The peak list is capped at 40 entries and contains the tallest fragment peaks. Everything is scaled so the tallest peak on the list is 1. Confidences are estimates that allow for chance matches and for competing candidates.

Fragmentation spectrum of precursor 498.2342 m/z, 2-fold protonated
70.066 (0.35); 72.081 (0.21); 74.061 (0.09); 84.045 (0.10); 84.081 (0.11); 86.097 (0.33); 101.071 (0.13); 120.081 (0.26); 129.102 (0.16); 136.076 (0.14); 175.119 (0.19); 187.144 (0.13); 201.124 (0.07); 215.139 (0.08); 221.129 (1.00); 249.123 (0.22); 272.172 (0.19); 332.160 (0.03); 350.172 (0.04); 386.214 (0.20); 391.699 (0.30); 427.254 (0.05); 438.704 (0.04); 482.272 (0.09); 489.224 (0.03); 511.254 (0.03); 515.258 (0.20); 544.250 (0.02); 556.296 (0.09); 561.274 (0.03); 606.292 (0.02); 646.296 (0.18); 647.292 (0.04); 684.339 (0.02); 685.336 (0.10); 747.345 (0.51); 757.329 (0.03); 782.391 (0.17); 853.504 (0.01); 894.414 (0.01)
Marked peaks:
  70.066 Imm-P
  74.061 a1
  84.045 Imm-E-H2O
  120.081 Imm-F
  175.119 y1
  221.129 a2
  249.123 b2
  272.172 y2
  332.160 b3-H2O
  350.172 b3
  386.214 y4
  438.704 y8-H2O^2
  489.224 precursor-H2O^2
  515.258 y5
  646.296 y6
  747.345 y7
  894.414 y8
Assignment: TFTMEGGPR
Confidence: 0.99
Matched intensity: 61%

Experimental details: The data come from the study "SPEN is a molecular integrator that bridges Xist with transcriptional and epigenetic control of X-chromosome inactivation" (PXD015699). Biological source: Mus musculus. Recorded for this sample: material: nuclear extract; extract: GFP-trap immunoprecipitate. Enzyme: trypsin. Fragmentation: HCD; instrument: Q Exactive HF-X.